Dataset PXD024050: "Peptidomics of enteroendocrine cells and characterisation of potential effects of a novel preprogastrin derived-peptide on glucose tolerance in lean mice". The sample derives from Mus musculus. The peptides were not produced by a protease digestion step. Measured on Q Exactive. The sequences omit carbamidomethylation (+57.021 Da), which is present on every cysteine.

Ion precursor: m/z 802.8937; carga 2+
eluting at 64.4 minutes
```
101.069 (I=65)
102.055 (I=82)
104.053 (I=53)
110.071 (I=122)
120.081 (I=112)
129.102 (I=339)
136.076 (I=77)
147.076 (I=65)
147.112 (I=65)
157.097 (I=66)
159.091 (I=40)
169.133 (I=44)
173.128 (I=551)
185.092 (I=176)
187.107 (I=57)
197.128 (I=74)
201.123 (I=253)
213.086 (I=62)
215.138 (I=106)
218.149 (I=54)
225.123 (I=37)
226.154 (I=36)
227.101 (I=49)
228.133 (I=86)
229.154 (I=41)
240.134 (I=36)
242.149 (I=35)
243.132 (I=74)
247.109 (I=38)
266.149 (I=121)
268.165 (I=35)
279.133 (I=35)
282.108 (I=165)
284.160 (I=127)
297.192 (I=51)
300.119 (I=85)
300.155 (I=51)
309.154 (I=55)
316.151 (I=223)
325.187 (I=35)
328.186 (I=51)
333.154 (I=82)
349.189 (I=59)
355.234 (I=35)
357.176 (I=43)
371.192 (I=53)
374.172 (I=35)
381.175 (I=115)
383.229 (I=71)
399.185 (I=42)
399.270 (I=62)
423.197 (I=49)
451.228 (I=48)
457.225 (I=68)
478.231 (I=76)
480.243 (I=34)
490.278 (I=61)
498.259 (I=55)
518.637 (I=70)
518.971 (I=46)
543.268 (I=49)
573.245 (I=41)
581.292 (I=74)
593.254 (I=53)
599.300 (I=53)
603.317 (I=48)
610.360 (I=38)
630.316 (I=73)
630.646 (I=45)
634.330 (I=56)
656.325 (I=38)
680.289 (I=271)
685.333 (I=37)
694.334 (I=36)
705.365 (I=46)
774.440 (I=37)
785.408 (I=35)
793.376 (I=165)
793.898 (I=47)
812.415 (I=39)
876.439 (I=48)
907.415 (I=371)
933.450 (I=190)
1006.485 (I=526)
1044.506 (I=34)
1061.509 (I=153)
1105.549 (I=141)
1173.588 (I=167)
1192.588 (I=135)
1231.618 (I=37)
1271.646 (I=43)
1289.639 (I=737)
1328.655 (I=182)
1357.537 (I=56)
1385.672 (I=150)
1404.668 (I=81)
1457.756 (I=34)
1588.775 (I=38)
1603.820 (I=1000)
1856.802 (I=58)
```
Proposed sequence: SIDPSVVNISDEMAK
Match probability: 99%
Formula: C67H113N17O26S
Precursor error: -2.2 ppm
Explained intensity: 48%
Protein match: Sodium bicarbonate cotransporter 3 (Slc4a7, Q8BTY2)
Protein's organism: Mus musculus
Observed mass: 1603.773 Da
Order not fixed by the main ion series: S1-I2
Matched peaks: y12 (1289.639) | a2 (173.128) | y9 (1006.485) | y8 (907.415) | y1-H2O (129.102) | y6 (680.289) | b2 (201.123) | b3 (316.151) | int. DPS-H2O (282.108) | y7 (793.376) | y10 (1105.549) | y11 (1192.588) | int. PSV (284.160) | int. PSV-H2O (266.149) | int. DPS (300.119) | immonium E (102.055) | y13 (1404.668) | y4 (478.231) | b6-H2O (581.292) | int. PSVV (383.229) | y1 (147.112) | y3 (349.189) | y2 (218.149) | y5 (593.254) | b6 (599.300) | immonium M (104.053) | prec-H2O²⁺ (793.898) | int. DPSV (399.185) | b8 (812.415)